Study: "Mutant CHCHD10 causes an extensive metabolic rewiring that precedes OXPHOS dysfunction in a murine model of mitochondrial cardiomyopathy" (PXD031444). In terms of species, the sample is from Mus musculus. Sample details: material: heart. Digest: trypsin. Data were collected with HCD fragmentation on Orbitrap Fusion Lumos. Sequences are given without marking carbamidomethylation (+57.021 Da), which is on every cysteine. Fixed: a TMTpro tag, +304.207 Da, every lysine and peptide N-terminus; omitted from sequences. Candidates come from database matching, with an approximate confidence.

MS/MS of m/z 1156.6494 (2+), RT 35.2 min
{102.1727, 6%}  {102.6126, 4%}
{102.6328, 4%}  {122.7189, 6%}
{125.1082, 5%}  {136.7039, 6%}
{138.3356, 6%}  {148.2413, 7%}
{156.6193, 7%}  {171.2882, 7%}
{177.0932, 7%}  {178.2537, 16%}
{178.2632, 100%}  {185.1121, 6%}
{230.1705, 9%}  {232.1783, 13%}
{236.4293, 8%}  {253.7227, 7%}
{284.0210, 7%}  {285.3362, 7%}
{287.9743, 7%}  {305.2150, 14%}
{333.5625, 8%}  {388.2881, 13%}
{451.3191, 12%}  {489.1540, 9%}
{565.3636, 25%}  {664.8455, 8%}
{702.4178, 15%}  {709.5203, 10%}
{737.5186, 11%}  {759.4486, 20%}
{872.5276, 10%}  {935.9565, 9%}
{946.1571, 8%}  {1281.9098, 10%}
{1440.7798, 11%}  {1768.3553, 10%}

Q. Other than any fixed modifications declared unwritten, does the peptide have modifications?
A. No, none to report.

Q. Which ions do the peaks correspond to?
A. 451.3191 is y1 +K; 565.3636 is y2 +N; 702.4178 is y3 +H; 759.4486 is y4 +G; 872.5276 is y5 +L; 737.5186 is b1 +K; 1440.7798 is b7; 709.5203 is a1; 305.2150 is intact tag

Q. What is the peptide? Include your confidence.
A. KGDECELLGHNK
ID confidence: 0.99
Next best: none found